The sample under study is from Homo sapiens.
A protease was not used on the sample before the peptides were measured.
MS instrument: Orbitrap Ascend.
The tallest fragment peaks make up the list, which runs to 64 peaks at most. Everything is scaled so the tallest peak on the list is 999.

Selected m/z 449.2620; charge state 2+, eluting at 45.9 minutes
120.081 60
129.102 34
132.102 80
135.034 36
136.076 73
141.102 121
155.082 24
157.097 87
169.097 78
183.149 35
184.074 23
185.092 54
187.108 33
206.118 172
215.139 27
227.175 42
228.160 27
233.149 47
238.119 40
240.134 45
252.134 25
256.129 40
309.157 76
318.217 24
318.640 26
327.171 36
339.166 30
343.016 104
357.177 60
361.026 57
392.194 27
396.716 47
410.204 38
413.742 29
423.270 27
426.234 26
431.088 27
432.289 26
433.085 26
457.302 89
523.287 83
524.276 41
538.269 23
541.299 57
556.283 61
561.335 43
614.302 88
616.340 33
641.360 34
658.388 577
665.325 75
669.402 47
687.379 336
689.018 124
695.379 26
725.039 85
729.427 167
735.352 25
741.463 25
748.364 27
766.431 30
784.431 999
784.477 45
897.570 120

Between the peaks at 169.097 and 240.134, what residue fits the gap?
The spacing of 71.037 matches alanine (A), whose residue mass is 71.037.

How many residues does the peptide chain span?
9 amino acid residues.

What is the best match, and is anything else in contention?
PAAPVSRSL
Confidence: 99%

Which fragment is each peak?
132.10,y1
561.34,y5
658.39,y6
729.43,y7
169.10,b2
240.13,b3
523.29,b6
641.36,y6-NH3
141.10,a2
Probable co-eluting peptide: SPATPPNTL (2+, m/z 449.24): b2 185.09, y2 233.15, b3 256.13, b4 357.18, y5 541.30, b7 665.33